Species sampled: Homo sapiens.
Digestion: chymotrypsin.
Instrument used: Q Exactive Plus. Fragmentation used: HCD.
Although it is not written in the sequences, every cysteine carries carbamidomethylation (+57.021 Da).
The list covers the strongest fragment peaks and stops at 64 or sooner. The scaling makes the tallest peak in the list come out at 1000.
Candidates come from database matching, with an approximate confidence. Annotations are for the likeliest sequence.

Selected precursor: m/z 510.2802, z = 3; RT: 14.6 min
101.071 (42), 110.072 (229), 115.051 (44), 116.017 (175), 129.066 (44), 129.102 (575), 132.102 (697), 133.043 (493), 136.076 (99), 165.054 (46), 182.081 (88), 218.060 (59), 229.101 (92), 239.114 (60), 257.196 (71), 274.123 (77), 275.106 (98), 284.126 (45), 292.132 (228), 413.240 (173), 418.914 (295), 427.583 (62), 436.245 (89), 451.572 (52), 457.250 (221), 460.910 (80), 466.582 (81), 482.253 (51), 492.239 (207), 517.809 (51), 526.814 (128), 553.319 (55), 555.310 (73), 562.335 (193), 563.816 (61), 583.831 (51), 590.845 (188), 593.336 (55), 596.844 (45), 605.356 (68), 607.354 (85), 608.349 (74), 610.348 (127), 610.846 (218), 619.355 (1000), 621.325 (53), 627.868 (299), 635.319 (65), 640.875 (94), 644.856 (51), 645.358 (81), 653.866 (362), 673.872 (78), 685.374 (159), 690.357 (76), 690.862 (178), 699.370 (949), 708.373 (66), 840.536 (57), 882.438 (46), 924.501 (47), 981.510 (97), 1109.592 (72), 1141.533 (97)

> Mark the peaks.
y1 +L = 132.102 | y2 +C = 292.132 | b2 +KK = 257.196 | b2 2+ = 129.102 | b7 = 840.536 | b9 2+ +PD = 526.814 | b10 2+ +A = 562.335 | b11 2+ +G = 590.845 | b12 2+ +G = 619.355 | b13 2+ +C = 699.370 | y2-H2O = 274.123 | b9-H2O 2+ = 517.809 | b12-H2O 2+ = 610.348 | b12-NH3 2+ = 610.846 | b13-H2O 2+ = 690.357 | b13-NH3 2+ = 690.862 | internal-AG-CO = 101.071 | internal-GG = 115.051 | internal-AG = 129.066 | internal-GC = 218.060 | internal-APD = 284.126 | Imm-C(cam) = 133.043

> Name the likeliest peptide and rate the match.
{"KKVERKAPDAGGCL": "confident"}

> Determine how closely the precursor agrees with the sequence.
Calc. m/z 510.2803, error -0.2 ppm.